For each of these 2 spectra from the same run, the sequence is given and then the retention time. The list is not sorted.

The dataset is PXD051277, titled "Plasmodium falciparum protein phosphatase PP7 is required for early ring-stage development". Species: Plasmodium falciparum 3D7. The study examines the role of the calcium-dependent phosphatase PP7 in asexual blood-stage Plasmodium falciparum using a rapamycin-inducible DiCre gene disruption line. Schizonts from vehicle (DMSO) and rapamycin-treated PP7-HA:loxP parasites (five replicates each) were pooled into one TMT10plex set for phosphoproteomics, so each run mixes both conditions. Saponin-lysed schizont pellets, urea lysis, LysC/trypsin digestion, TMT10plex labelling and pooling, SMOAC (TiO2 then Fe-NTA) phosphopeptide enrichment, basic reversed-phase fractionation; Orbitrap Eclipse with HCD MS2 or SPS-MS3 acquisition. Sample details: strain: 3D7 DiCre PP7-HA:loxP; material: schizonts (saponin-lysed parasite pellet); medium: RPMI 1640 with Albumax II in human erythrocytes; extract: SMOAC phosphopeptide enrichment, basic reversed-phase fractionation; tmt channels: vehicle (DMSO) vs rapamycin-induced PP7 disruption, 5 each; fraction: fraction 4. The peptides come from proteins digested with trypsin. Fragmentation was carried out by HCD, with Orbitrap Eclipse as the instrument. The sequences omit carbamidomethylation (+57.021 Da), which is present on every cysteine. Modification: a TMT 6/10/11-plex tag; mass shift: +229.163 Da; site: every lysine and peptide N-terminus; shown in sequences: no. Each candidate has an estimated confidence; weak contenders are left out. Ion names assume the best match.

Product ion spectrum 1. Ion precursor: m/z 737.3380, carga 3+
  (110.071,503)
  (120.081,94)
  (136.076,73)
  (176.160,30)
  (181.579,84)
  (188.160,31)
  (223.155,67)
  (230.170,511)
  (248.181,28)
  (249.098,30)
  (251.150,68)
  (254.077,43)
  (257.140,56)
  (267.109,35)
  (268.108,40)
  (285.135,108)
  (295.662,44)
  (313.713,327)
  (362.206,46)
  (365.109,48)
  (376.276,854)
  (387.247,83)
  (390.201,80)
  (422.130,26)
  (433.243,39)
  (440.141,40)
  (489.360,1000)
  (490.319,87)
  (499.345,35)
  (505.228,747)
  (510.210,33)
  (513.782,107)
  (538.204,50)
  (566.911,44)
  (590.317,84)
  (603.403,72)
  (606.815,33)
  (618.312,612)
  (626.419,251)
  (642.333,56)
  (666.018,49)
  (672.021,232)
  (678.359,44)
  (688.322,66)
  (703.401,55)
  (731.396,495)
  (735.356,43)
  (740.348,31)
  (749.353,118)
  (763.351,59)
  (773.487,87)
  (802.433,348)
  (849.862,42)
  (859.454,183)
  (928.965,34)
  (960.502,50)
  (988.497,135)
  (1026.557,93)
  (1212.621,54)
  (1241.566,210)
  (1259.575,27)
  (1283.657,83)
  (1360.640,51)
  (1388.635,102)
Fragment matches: 376.28: y1, 489.36: y2, 626.42: y3, 313.71: y3^2, 773.49: y4, 387.25: y4^2, 390.20: b1, 505.23: b2, 618.31: b3, 731.40: b4, 802.43: b5, 859.45: b6, 988.50: b7, 362.21: a1, 590.32: a3, 703.40: a4, 960.50: a7, 223.16: int(HL-28), 251.15: int(HL), 257.14: int(FH-28), 285.14: int(FH), 110.07: imm H, 120.08: imm F, 230.17: cleaved tag
Best match: CDIIAGES(+79.97)S(+79.97)DFHLK - firm, 99%
Elution time: 111.8 minutes

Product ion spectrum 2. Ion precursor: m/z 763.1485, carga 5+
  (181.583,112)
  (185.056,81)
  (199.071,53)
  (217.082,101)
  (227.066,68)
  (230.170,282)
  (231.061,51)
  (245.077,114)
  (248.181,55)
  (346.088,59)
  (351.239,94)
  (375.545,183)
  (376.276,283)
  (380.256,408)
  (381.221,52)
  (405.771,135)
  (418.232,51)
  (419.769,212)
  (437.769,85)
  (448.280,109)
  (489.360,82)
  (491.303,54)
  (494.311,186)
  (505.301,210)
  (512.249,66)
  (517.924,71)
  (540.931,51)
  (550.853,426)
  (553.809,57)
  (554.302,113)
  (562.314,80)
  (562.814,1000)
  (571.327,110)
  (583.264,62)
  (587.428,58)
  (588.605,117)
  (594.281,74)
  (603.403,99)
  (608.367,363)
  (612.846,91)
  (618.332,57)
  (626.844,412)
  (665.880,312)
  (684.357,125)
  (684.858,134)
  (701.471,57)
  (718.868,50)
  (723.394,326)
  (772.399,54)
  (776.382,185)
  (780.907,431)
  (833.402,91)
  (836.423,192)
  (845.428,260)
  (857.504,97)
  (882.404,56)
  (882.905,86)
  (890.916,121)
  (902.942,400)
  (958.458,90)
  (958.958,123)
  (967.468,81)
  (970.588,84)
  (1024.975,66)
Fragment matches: 376.28: y1, 489.36: y2, 603.40: y3, 380.26: y4^2, 437.77: y5^2, 494.31: y6^2, 550.85: y7^2, 608.37: y8^2, 665.88: y9^2, 723.39: y10^2, 780.91: y11^2, 845.43: y12^2, 902.94: y13^2, 967.47: y14^2, 1024.98: y15^2, 587.43: b1, 701.47: b2, 351.24: b2^2, 419.77: b3^2, 448.28: b4^2, 505.30: b5^2, 562.81: b6^2, 375.55: b6^3, 626.84: b7^2, 418.23: b7^3, 684.36: b8^2, 857.50: y5-17, 970.59: y6-17, 772.40: y11-17^2, 836.42: y12-18^2, 958.46: y14-18^2, 958.96: y14-17^2, 553.81: b6-18^2, 554.30: b6-17^2, 618.33: b7-17^2, 718.87: b9-98^2, 776.38: b10-98^2, 833.40: b11-98^2, 890.92: b12-98^2, 217.08: int(DE-28), 227.07: int(DE-18), 231.06: int(DD), 245.08: int(DE), 346.09: int(DDD), 230.17: cleaved tag, 684.86: b8^2 iso1
Best match: KNHGNDQDS(+79.97)DNDEDEDDDDIIDRNIK - firm, 99%
Elution time: 83.2 minutes